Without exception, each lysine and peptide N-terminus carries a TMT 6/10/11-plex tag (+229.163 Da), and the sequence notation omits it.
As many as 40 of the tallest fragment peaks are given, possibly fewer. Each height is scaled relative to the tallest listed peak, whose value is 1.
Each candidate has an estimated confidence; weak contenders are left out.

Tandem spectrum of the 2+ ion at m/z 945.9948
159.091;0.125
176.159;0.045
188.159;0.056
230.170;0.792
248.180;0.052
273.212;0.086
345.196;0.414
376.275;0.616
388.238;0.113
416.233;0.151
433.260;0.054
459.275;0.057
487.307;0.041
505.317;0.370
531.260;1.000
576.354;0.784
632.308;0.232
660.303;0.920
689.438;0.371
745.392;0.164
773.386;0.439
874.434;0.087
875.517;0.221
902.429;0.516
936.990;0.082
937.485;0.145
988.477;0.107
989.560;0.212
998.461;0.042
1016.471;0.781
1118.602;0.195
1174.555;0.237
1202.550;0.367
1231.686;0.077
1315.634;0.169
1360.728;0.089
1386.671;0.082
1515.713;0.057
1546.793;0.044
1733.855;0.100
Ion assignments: 531.26 -> b3, 660.30 -> b4, 230.17 -> whole tag, 576.35 -> y3, 1016.47 -> b7, 376.28 -> y1, 902.43 -> b6, 773.39 -> b5, 345.20 -> b1, 689.44 -> y4, 505.32 -> y2, 1202.55 -> b8, 1174.56 -> a8, 632.31 -> a4, 875.52 -> y5, 989.56 -> y6, 1118.60 -> y7, 1315.63 -> b9, 745.39 -> a5, 416.23 -> b2, 937.49 -> precursor-NH3++, 159.09 -> W immonium, 388.24 -> a2, 988.48 -> a7, 1360.73 -> y9, 874.43 -> a6, 1386.67 -> b10, 936.99 -> precursor-H2O++, 1231.69 -> y8, 1515.71 -> b11, 1546.79 -> y11, 998.46 -> b7-H2O, 487.31 -> y2-H2O
Top hit: DADEIENWIAEK
Match confidence: confident, 99%
Modifications: only the fixed ones | Molecular formula: C78[13C]8H133N17[15N]2O28 | Calculated mass: 1889.9777 Da | Precursor mass error: -1.4 ppm | Backbone bonds with an ion: 11 of 11 | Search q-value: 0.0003 | Species: Drosophila melanogaster | Observed mass: 1889.975 Da | Stretches of unproven order: none

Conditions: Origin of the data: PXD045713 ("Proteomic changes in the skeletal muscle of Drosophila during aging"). The analysed material came from Drosophila melanogaster. The peptides result from digestion with trypsin. Acquisition: HCD on Orbitrap Fusion.